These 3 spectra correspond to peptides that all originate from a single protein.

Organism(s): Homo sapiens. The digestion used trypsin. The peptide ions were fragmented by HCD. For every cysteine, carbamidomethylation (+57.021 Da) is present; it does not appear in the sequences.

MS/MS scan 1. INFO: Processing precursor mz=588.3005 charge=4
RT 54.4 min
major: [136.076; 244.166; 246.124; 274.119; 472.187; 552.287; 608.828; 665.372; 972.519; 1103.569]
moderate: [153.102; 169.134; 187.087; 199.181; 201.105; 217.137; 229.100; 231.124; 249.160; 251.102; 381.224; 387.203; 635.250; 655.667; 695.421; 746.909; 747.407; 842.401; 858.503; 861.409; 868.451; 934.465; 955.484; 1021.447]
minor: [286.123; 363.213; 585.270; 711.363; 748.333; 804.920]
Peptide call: SWLPMGADYIIMNYSVKHPK, almost certain, 99%
Ion assignments: 244.166 y2 +PK, 381.224 y3 +H, 695.421 y6 +SVK, 972.519 y8 +NY, 1103.569 y9 +M, 552.287 y9++, 608.828 y10++ +I, 665.372 y11++ +I, 746.909 y12++ +Y, 868.451 y15++ +GAD, 274.119 b2 +SW, 387.203 b3 +L, 1021.447 b9, 363.213 y3-H2O, 246.124 a2, 201.105 PM-CO internal, 229.100 PM internal, 251.102 YS internal, 286.123 PMG internal, 472.187 PMGAD internal, 635.250 PMGADY internal, 136.076 imm(Y), 747.407 y12++ isotope

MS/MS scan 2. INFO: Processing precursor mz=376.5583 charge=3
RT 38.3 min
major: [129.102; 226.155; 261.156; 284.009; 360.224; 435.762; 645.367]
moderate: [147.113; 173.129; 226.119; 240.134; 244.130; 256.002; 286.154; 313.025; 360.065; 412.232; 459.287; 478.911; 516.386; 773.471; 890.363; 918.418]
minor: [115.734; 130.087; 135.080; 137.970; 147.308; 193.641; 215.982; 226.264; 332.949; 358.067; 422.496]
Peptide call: GSLPKWVVNK, almost certain, 99%
Ion assignments: 147.113 y1 +K, 261.156 y2 +N, 360.224 y3 +V, 459.287 y4 +V, 645.367 y5 +W, 773.471 y6 +K, 435.762 y7++ +P, 129.102 y1-H2O, 130.087 y1-NH3, 244.130 y2-NH3, 240.134 b3-H2O, 226.155 PK internal, 286.154 WV internal, 412.232 PKW internal

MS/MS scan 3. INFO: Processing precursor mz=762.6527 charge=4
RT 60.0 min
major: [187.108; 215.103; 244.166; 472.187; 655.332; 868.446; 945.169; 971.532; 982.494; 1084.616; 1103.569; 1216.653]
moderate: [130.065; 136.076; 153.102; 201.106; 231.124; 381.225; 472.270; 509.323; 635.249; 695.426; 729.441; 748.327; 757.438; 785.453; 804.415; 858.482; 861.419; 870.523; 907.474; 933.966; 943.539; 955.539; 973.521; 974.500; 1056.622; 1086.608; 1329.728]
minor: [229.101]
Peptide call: DVITLRSWLPMGADYIIMNYSVKHPK, almost certain, 99%
Ion assignments: 244.166 y2 +PK, 381.225 y3 +H, 509.323 y4 +K, 695.426 y6 +SV, 858.482 y7 +Y, 1103.569 y9 +MN, 1216.653 y10 +I, 1329.728 y11 +I, 804.415 y13++ +DY, 868.446 y15++ +GA, 933.966 y16++ +M, 982.494 y17++ +P, 655.332 y17+++, 907.474 y23+++, 945.169 y24+++ +I, 215.103 b2 +DV, 785.453 b7, 971.532 b8 +W, 1084.616 b9 +L, 187.108 a2, 943.539 a8, 1056.622 a9, 201.106 PM-CO internal, 229.101 PM internal, 472.187 PMGAD internal, 635.249 PMGADY internal, 136.076 imm(Y)

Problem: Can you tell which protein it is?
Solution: START domain-containing protein 10 (STARD10, Q9Y365).

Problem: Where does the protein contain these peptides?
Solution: DVITLRSWLPMGADYIIMNYSVKHPK (129-154), SWLPMGADYIIMNYSVKHPK (135-154), GSLPKWVVNK (193-202).

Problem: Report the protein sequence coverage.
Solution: The covered part amounts to 36 of 291 residues (12%).